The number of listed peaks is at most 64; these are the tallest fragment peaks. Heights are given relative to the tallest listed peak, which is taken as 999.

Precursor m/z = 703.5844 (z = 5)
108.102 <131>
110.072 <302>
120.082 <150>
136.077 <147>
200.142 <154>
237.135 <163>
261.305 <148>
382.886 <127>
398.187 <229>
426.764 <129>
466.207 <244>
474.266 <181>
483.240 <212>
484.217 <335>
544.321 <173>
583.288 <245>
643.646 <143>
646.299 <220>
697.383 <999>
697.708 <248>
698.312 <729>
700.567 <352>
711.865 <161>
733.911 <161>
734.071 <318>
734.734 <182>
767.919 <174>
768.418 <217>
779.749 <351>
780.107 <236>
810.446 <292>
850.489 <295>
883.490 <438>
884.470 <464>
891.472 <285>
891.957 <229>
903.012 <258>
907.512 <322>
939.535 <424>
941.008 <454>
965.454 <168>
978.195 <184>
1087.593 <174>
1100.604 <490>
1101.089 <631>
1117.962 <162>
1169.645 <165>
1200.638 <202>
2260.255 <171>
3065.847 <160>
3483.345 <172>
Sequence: HGSTTVDPAVLVHPAEVALYKKLKEVQEEVAR
Assignment confidence: 0.90
Modified residues: none
Mass error: -3.8 ppm
Explained intensity: 38%
Backbone bonds with an ion: 11 of 31
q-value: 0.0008
Precursor neutral mass: 3512.886 Da
Residues the ladder does not order: H1-T5, A9-V10, L11-H13, P14-A18, Y20-K22, K24-E28, E29-R32
Labelled peaks:
| m/z | ion |
|---|---|
| 110.072 | imm(H) |
| 136.077 | imm(Y) |
| 398.187 | b8²⁺ |
| 466.207 | b5-H2O |
| 474.266 | y4 |
| 483.240 | b10²⁺ |
| 484.217 | b5 |
| 583.288 | b6 |
| 698.312 | b7 |
| 734.071 | y19³⁺ |
| 810.446 | y13²⁺ |
| 850.489 | y22³⁺ |
| 891.472 | b18²⁺ |
| 939.535 | y25³⁺ |
| 965.454 | b10 |
| 1087.593 | y9 |
| 1100.604 | y19²⁺ |
| 1200.638 | y10 |

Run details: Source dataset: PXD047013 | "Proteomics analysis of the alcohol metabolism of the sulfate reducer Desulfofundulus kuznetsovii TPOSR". Derived from Desulfofundulus sp. TPOSR. Recorded for this sample: strain: TPOSR (DSM 110707); genome: GCF_011393055.1; material: cells; treatment: lactate (20 mM) as electron donor; time: mid-exponential phase. The proteins underwent trypsin digestion. Instrument = Orbitrap Exploris 480; fragmentation = HCD.